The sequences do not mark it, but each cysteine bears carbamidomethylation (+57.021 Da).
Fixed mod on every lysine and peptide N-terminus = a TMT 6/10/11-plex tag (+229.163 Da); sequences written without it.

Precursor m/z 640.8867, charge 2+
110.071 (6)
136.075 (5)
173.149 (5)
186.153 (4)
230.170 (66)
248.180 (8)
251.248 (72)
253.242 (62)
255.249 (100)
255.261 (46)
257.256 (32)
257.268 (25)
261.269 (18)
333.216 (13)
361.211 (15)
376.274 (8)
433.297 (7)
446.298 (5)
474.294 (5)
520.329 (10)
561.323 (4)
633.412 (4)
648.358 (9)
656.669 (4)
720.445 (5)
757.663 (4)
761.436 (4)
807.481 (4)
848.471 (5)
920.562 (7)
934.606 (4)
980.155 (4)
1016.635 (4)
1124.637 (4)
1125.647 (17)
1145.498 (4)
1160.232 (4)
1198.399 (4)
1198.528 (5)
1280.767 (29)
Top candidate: MLSSLSGK
Certainty: 0.99
Mods: only the fixed ones | Chemical formula: C50[13C]8H103N11[15N]2O16S | Mass error: +1.0 ppm | From protein: Acetylserotonin O-methyltransferase-like (A0A3Q2G6K0) | Location: 110-117 | Order taken from the database: none
Interpreted peaks:
cleaved tag	230.170
a1+	333.216
b1+	361.211
y1+	376.274
y2+	433.297
a2+	446.298
b2+	474.294
y3+	520.329
b3+	561.323
y4+	633.412
b4+	648.358
y5+	720.445
b5+	761.436
y6+	807.481
b6+	848.471
y7+	920.562
parent+	1280.767

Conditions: The sample was taken from Cyprinodon variegatus. Experimental condition: run type: fraction series; material: liver; sex: male; TMT mix: 5 ethinyl estradiol 100 ng/L pools and 5 solvent control (DMSO) pools; time: 7 days exposure. Proteins were proteolysed with trypsin. Tandem mass spectra were obtained on LTQ Orbitrap Elite.